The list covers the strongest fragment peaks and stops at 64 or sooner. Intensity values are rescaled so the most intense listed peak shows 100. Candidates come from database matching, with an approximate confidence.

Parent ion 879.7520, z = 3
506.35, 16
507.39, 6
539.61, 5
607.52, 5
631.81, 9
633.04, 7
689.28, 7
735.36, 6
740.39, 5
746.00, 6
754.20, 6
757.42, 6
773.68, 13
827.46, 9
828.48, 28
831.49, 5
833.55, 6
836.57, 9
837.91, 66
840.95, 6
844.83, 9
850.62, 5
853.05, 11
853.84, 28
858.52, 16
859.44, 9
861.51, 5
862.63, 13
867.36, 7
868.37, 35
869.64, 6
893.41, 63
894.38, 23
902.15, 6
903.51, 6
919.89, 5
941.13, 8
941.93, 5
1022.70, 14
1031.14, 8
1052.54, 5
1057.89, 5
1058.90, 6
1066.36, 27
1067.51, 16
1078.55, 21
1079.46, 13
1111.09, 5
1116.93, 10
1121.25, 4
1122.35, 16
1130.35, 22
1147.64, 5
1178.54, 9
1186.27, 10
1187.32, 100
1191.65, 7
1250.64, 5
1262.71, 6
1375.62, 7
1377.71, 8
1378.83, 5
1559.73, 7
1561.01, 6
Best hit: HQIQSYTC[Carbamidomethyl]EIDALK[Carbamidomethyl]GTNDSLMR, probability 75%
Labelled peaks:
m/z 893.41: y8
m/z 1066.36: y18^2+ or b18^2+
m/z 894.38: y8 isotope
m/z 1130.35: y19^2+
m/z 1078.55: y9
m/z 506.35: y4
m/z 858.52: b7
m/z 1022.70: y17^2+
m/z 1079.46: y9 isotope
m/z 836.57: y7
m/z 859.44: b7 isotope
m/z 631.81: y11^2+
m/z 941.13: y16^2+
m/z 1377.71: y12
m/z 1559.73: b13
m/z 1191.65: y10
m/z 1375.62: b11
m/z 735.36: y6
m/z 746.00: y13^2+
m/z 757.42: b6
m/z 1262.71: y11
m/z 1378.83: y12 isotope
m/z 1250.64: y21^2+
m/z 1147.64: b9

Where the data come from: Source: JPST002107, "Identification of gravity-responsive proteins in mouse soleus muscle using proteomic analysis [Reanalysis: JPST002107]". The biological source of the sample is Mus musculus. Protein cleavage by trypsin. Source instrument: LTQ Orbitrap Elite. MS2 resolution: low (0.5 m/z tolerance).